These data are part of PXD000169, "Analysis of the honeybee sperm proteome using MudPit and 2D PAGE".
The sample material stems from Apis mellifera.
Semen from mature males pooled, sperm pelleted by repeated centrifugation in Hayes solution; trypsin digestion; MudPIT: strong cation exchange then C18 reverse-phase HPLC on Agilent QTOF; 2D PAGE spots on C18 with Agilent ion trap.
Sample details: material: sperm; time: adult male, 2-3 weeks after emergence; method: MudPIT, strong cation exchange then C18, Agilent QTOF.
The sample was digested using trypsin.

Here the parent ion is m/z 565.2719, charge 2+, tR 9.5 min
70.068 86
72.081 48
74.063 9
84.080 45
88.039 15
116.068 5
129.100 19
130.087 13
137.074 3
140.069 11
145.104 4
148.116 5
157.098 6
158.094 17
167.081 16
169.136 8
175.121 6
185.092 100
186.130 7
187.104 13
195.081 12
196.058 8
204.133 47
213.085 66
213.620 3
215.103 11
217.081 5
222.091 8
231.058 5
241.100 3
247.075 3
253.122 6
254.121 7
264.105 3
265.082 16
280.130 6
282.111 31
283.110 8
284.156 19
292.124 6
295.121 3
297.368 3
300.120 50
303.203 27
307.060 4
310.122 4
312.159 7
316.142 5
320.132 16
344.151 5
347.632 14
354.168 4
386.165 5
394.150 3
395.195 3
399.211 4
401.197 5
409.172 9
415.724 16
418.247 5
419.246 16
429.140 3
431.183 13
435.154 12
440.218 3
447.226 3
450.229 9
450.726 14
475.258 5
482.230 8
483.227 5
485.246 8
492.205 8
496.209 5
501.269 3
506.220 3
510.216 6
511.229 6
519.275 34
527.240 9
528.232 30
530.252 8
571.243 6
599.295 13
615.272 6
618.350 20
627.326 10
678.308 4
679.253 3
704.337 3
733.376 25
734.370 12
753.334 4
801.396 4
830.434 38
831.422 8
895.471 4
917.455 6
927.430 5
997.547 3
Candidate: DPSPDVTDVGK
Match confidence: 0.99
Modified residues: none
Chemical formula: C47H76N12O20
Calculated monoisotopic mass: 1128.5299 Da
Intensity explained: 65%
Backbone bonds with an ion: 7 of 10
Residues whose order the peaks leave open: D1-P2, T7-D8, G10-K11
Marked peaks: 204.133 is y2; 303.203 is y3; 519.275 is y5; 618.350 is y6; 733.376 is y7; 830.434 is y8; 415.724 is y8 2+; 917.455 is y9; 213.085 is b2; 300.120 is b3; 129.100 is y1-H2O; 130.087 is y1-NH3; 187.104 is y2-NH3; 401.197 is y4-NH3; 501.269 is y5-H2O; 450.229 is y9-H2O 2+; 450.726 is y9-NH3 2+; 195.081 is b2-H2O; 282.111 is b3-H2O; 88.039 is a1; 185.092 is a2; 157.098 is VG internal; 215.103 is DV internal; 217.081 is TD internal; 312.159 is PDV internal; 431.183 is DVTD internal; 528.232 is PDVTD internal; 70.068 is imm(P); 72.081 is imm(V); 84.080 is imm(K-NH3); 283.110 is b3-H2O iso1; 734.370 is y7 iso1